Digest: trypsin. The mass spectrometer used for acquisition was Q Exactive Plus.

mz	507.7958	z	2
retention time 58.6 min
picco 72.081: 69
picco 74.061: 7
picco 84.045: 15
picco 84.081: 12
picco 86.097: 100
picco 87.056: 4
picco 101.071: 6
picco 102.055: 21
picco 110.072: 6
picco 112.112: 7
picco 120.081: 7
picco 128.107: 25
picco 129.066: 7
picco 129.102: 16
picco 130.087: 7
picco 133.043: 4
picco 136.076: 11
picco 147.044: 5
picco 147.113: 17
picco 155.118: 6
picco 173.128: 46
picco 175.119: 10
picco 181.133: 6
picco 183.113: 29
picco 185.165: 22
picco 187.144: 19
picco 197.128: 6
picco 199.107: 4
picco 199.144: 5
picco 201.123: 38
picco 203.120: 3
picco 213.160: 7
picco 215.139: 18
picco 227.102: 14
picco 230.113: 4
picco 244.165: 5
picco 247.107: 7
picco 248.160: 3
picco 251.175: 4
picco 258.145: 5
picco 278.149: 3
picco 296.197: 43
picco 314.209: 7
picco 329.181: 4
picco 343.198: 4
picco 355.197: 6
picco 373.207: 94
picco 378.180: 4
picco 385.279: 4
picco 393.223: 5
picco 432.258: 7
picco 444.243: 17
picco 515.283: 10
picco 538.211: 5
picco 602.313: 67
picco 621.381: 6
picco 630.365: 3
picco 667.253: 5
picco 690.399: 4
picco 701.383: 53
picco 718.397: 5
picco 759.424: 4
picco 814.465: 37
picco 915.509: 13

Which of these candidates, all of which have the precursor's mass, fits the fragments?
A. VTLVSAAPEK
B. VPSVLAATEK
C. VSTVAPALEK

Candidate A. Count the b and y ions that match: 11 for A, 3 for B and 2 for C.

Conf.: near certain, 99%
Peak assignments: immonium V = 72.081, immonium T = 74.061, immonium E-H2O = 84.045, immonium K-NH3 = 84.081, immonium L/I = 86.097, immonium E = 102.055, y_1-H2O = 129.102, y_1-NH3 = 130.087, y_1 = 147.113, a_2 = 173.128, b_2-H2O = 183.113, int. LV-CO = 185.165, int. TL-CO = 187.144, int. TL-H2O = 197.128, int. PE-CO = 199.107, b_2 = 201.123, int. LV = 213.160, int. TL = 215.139, int. PE = 227.102, int. SAA = 230.113, y_5++ = 258.145, b_3-H2O = 296.197, b_3 = 314.209, int. VSAA = 329.181, y_3-H2O = 355.197, y_3 = 373.207, y_4 = 444.243, y_5 = 515.283, y_6 = 602.313, y_7 = 701.383, y_8 = 814.465, y_9 = 915.509